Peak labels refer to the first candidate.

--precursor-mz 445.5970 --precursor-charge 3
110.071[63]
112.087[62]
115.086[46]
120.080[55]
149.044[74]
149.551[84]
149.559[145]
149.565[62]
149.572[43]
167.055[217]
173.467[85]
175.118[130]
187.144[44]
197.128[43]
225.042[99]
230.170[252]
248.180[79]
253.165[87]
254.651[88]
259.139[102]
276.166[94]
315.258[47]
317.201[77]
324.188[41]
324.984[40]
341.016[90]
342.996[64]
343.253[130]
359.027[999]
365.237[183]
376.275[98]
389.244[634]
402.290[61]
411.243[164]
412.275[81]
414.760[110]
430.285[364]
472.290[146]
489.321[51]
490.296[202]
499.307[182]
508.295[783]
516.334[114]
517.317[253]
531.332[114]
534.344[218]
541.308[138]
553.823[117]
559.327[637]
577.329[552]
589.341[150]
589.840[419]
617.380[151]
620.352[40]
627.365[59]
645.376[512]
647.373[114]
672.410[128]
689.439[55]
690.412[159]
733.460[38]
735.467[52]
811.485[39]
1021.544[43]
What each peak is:
175.118,y1
276.166,y2
490.296,y4
577.329,y5
690.412,y6
343.253,b1
430.285,b2
517.317,b3
645.376,b4
259.139,y2-NH3
472.290,y4-H2O
412.275,b2-H2O
499.307,b3-H2O
627.365,b4-H2O
315.258,a1
402.290,a2
489.321,a3
617.380,a4
112.087,immonium R-NH3
230.170,cleaved tag
Candidate sequences:
1. [TMT6plex]-ISSQLSTITR, 99%
Molecular formula: C54[13C]4H104N15[15N]O19; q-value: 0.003; From protein: GOLD domain-containing protein (CTHT_0061170, G0SF86); Location: 144-153; Protein's organism: Chaetomium thermophilum; Measured neutral mass: 1333.769 Da

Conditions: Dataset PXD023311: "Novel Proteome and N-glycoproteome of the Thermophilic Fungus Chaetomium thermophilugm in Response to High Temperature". Organism: Thermochaetoides thermophila. Sample conditions: strain: CGMCC 3.17990; material: mycelium; medium: CCM medium; time: 3 days growth; temperature: 30, 50 and 55 °C mixed in one TMT set; fraction: 8. The proteins underwent trypsin digestion. Spectra were acquired by HCD fragmentation; the instrument was Q Exactive Plus.